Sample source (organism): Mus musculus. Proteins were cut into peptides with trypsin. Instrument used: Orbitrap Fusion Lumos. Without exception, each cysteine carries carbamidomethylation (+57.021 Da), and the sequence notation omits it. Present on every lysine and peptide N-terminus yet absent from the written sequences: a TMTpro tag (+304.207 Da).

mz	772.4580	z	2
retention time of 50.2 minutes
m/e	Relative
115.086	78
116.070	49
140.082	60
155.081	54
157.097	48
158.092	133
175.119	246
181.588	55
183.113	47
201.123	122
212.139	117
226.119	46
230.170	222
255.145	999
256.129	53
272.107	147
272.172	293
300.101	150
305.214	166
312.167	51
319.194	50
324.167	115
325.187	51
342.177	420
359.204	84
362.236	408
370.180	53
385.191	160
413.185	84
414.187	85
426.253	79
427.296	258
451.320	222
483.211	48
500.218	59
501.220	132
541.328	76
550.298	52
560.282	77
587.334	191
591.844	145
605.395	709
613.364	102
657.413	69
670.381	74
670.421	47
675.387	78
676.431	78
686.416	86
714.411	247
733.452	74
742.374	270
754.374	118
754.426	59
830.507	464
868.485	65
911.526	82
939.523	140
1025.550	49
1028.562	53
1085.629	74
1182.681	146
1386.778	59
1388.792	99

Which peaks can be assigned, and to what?
internal PGA	226.119
internal PGT	256.129
whole tag	305.214
b1	362.236
y1	451.320
y10²⁺	591.844
y3	605.395
b4	613.364
y4	676.431
a5	686.416
b5	714.411
y5	733.452
y6	830.507
b7	868.485
a8	911.526
b8	939.523
y9	1085.629
y10	1182.681

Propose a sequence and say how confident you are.
GPPGTPGAPGK, 0.99